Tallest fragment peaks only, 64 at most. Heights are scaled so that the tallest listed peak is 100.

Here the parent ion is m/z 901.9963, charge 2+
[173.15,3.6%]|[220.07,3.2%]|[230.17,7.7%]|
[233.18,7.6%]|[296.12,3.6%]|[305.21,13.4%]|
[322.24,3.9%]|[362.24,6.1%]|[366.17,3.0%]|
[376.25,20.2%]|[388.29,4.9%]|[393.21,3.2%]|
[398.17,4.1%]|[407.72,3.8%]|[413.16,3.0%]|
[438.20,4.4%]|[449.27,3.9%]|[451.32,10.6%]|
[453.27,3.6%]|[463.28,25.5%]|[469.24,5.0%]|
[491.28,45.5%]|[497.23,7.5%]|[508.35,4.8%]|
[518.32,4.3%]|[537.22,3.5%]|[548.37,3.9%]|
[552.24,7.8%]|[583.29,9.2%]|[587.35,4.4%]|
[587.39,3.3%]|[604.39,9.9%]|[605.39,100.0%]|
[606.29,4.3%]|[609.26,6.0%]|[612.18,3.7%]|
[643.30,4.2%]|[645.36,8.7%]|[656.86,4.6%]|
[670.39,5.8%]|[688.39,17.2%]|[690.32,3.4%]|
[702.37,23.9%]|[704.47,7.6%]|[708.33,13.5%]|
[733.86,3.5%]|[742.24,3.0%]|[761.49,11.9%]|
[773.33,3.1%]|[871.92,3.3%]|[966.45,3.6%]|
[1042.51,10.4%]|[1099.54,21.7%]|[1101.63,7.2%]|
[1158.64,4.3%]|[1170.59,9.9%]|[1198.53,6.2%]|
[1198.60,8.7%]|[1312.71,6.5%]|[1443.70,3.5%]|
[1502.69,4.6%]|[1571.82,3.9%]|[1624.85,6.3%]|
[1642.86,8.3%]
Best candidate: (+304.21)-GEPGGPGADGVPGK(+304.21) (very strong)
Modifications: a TMTpro tag on the N-terminus and a TMTpro tag on K14
Chemical formula: C66[13C]14H129N17[15N]4O25
Intensity explained: 58%
Bond coverage: 9 of 13
Protein: Collagen alpha-1(III) chain (COL3A1, P02461)
Neutral mass: 1801.978 Da
Residues whose order the peaks leave open: P3-G4, P6-D9
Marked peaks:
305.21,tag ion
362.24,b1
366.17,PGGPG internal
398.17,PGADG internal
451.32,y1
463.28,a2
491.28,b2
497.23,PGADGV internal
508.35,y2
605.39,y3
645.36,b4
656.86,y12^2
702.37,b5
704.47,y4
761.49,y5
1042.51,b9
1099.54,b10
1101.63,y9
1158.64,y10
1198.60,b11
1312.71,y12

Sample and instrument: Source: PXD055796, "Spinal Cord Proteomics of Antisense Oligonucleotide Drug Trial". The specimen is from Homo sapiens. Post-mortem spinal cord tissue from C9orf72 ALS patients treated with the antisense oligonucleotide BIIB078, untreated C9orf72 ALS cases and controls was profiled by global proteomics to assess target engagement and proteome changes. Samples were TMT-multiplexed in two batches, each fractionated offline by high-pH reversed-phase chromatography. Sample details: run type: fraction series; material: spinal cord tissue; extract: high-pH reversed-phase peptide fraction; fraction: 62. Protein cleavage by trypsin. Peptides were fragmented with HCD and the spectra were recorded on Orbitrap Astral.